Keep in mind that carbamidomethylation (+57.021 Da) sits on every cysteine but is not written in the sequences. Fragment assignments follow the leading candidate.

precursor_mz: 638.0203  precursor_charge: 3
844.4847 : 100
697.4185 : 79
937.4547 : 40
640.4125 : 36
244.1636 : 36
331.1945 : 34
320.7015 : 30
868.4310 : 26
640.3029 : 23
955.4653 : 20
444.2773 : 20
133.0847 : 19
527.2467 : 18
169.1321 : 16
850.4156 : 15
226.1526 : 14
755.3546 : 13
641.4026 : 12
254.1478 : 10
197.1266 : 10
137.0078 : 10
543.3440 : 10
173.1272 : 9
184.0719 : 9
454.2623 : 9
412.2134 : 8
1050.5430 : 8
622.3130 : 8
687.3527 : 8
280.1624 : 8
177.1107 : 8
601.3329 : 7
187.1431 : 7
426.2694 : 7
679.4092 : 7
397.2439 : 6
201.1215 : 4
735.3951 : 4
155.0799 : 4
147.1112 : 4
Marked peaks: y1 +K at 147.1112, y2 +P at 244.1636, y3 +S at 331.1945, y4 +L at 444.2773, y5 +V at 543.3440, y6(2+) +P at 320.7015, y7 +G at 697.4185, y8 +F at 844.4847, b8 at 868.4310, b9 +S at 955.4653, y2-H2O at 226.1526, y4-H2O at 426.2694, y7-H2O at 679.4092, b3-H2O at 280.1624, b6-H2O at 622.3130, b7-H2O at 735.3951, b8-H2O at 850.4156, b9-H2O at 937.4547, b10-H2O at 1050.5430, int GP at 155.0799, int PV-CO at 169.1321, int SI-CO at 173.1272, int PV at 197.1266, int SI at 201.1215, int GPV at 254.1478, int PVLS at 397.2439, int PSIN at 412.2134
Candidates:
  LPSINDLDSIFGPVLSPK (very high)
Modifications: none | Formula: C88H142N20O27 | Intensity explained: 75% | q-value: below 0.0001

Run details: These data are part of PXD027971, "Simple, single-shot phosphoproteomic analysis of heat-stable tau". Organisms in this study: Macaca mulatta and Rattus norvegicus. Experimental condition: material: dorsolateral prefrontal cortex; time: 19.5 years of age; age group: aged, low tau phosphorylation; extract: heat-stable fraction, total lysate (unenriched). Enzyme: trypsin. Data acquired on Q Exactive.